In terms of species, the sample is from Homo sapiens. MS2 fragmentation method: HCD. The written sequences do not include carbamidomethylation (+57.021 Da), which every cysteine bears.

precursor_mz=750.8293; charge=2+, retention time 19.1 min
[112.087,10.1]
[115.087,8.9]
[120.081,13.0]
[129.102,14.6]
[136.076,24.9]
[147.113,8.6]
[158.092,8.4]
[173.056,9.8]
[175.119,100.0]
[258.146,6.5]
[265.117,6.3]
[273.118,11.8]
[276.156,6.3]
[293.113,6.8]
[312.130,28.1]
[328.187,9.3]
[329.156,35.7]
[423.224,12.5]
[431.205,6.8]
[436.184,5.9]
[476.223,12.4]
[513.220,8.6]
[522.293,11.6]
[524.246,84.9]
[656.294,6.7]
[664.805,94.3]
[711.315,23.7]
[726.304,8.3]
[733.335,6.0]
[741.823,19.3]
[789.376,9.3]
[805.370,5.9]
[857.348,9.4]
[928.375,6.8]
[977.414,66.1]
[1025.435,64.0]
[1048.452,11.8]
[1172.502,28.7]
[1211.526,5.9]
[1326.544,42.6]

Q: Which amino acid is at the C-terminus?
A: Arginine, i.e. R.

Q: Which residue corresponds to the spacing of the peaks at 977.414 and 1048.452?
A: The gap equals 71.038 and corresponds to alanine (A), which has a residue mass of 71.037.

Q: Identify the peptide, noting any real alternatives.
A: GDRFPAMSDAYDR (firm, 99%)

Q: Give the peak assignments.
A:
m/z 112.087: immonium R-NH3
m/z 120.081: immonium F
m/z 136.076: immonium Y
m/z 158.092: y1-NH3
m/z 173.056: b2
m/z 175.119: y1
m/z 273.118: y2-NH3
m/z 312.130: b3-NH3
m/z 329.156: b3
m/z 436.184: y3-NH3
m/z 476.223: b4
m/z 513.220: y9 2+
m/z 524.246: y4
m/z 656.294: y11-NH3 2+
m/z 664.805: y11 2+
m/z 726.304: y6
m/z 741.823: precursor-H2O 2+
m/z 857.348: y7
m/z 928.375: y8
m/z 977.414: b9
m/z 1025.435: y9
m/z 1048.452: b10
m/z 1172.502: y10
m/z 1326.544: b12

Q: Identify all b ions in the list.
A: b2, b3, b4, b9, b10 and b12.

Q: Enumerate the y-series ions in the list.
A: y1, y4, y6, y7, y8, y9, y10 and y11.

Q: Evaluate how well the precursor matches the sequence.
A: m/z (calc) = 750.8304; error = -1.5 ppm.

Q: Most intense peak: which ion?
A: m/z 175.119 is due to y1, that is, the last residue (R), charge 1+.